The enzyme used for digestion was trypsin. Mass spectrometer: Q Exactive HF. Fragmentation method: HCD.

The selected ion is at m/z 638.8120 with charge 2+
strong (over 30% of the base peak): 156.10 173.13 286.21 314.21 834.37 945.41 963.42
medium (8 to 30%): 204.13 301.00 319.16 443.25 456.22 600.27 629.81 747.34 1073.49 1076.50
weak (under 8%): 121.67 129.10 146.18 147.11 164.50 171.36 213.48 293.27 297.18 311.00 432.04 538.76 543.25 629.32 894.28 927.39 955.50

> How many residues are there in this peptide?
Residues: 11.

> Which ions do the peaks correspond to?
147.11 = y1 +K, 204.13 = y2 +G, 319.16 = y3 +D, 456.22 = y4 +H, 543.25 = y5 +S, 600.27 = y6 +G, 747.34 = y7 +F, 834.37 = y8 +S, 963.42 = y9 +E, 1076.50 = y10 +L, 538.76 = y10(2+), 314.21 = b2 +K[Lactyl]L, 443.25 = b3 +E, 1073.49 = b9, 129.10 = y1-H2O, 945.41 = y9-H2O, 297.18 = b2-NH3, 173.13 = a1, 286.21 = a2, 629.81 = precursor-H2O(2+)

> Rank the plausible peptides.
K[Lactyl]LESFGSHDGK [strong]

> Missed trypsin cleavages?
Missed sites: 0.